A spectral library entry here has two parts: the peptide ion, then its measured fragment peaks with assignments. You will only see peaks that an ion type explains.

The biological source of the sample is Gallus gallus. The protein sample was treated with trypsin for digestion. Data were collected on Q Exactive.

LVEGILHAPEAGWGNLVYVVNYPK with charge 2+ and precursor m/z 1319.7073
110.072 <27> "H immonium"
129.102 <14> "y1-18"
136.076 <17> "Y immonium"
147.113 <13> "y1"
159.091 <7> "W immonium"
185.164 <10> "a2"
209.104 <9> "int HA"
244.166 <84> "y2"
322.186 <15> "int LHA"
399.221 <15> "b4"
407.228 <29> "y3"
484.311 <11> "a5"
512.308 <19> "b5"
521.271 <24> "y4"
620.339 <37> "y5"
625.390 <16> "b6"
719.406 <15> "y6"
762.452 <59> "b7"
772.892 <27> "b15^2"
805.490 <19> "a8"
829.435 <36> "b16^2"
833.486 <100> "b8"
878.963 <12> "b17^2"
882.466 <27> "y7"
903.461 <16> "y16^2"
1007.513 <18> "y18^2"
1064.056 <18> "y19^2"
1756.915 <30> "b17"
1805.923 <89> "y16"
1876.933 <22> "y17"
1919.975 <19> "b18"
Probability: 0.99